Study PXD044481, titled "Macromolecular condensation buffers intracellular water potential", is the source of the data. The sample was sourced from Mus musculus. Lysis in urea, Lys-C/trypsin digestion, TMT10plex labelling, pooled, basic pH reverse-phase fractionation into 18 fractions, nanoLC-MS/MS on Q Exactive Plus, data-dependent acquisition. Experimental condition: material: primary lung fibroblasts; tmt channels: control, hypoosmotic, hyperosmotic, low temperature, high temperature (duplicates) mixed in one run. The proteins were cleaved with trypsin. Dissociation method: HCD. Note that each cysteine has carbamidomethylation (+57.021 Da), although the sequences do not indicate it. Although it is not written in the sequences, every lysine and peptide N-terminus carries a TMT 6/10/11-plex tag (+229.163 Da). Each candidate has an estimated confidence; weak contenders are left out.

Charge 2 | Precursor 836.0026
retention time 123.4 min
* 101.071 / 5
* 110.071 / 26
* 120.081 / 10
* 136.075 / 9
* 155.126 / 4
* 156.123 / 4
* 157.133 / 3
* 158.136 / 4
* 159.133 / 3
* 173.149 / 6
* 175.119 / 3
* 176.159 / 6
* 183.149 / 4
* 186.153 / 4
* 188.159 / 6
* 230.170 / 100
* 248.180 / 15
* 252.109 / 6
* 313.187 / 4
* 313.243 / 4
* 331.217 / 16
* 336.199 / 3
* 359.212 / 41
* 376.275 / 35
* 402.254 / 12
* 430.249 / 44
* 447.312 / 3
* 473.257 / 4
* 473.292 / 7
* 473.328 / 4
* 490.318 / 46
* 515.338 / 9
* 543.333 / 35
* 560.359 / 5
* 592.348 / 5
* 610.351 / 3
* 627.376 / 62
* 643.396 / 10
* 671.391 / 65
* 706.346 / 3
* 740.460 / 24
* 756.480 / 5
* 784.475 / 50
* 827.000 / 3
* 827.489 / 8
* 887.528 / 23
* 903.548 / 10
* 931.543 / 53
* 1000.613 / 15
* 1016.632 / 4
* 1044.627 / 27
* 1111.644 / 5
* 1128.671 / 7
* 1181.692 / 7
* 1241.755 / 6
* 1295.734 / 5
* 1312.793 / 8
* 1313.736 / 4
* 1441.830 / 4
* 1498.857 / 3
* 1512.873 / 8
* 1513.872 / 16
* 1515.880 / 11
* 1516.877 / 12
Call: EALQLFIHNK (confidence 0.99)
Calculated monoisotopic mass: 1669.9921 Da
Precursor mass error: -0.9 ppm
Matched intensity: 83%
Cleavages seen: 9 of 9
From protein: Procollagen-lysine,2-oxoglutarate 5-dioxygenase 2 (Plod2, Q9R0B9)
Precursor neutral mass: 1669.991 Da
Labelled peaks: 376.275 is y1, 490.318 is y2, 627.376 is y3, 740.460 is y4, 887.528 is y5, 1000.613 is y6, 1128.671 is y7, 1241.755 is y8, 1312.793 is y9, 359.212 is b1, 430.249 is b2, 543.333 is b3, 671.391 is b4, 784.475 is b5, 931.543 is b6, 1044.627 is b7, 1181.692 is b8, 1295.734 is b9, 473.292 is y2-NH3, 610.351 is y3-NH3, 1111.644 is y7-NH3, 331.217 is a1, 402.254 is a2, 515.338 is a3, 643.396 is a4, 756.480 is a5, 903.548 is a6, 1016.632 is a7, 827.000 is parent-H2O^2, 827.489 is parent-NH3^2, 252.109 is HN internal, 313.187 is ALQ internal, 101.071 is imm. Q, 110.071 is imm. H, 120.081 is imm. F, 230.170 is whole tag